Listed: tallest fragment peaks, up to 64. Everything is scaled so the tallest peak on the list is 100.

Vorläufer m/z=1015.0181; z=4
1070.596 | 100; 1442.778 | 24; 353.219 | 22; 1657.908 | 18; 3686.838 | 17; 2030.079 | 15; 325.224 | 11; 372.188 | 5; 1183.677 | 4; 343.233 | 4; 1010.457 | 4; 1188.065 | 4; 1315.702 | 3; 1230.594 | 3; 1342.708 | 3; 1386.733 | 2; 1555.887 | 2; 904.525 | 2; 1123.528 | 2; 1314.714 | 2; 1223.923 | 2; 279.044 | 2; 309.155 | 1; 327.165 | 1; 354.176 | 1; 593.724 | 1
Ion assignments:
| m/z | ion |
|---|---|
| 1070.596 | y11+ |
| 1183.677 | y12+ |
| 1314.714 | y13+ |
| 1442.778 | y15+ |
| 3686.838 | y36+ |
| 353.219 | b4-H2O+ |
| 327.165 | int(PAAS) |
First choice: ALSVPAASFEGEQSEGHYGNIIMLLGAMIPGKEAGALATR - 0.60

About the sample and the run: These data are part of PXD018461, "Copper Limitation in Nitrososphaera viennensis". Sample source (organism): Nitrososphaera viennensis EN76. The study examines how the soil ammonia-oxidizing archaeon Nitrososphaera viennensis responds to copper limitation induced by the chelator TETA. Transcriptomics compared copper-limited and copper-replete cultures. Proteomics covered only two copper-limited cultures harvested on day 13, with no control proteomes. Experimental condition: strain: EN76; material: cells; treatment: copper limitation (TETA chelator); time: 13 days; extract: TRIzol protein extract. Proteins were digested with trypsin. Measured on Q Exactive Plus. Charge deconvolution was applied to those fragments whose charge was readable.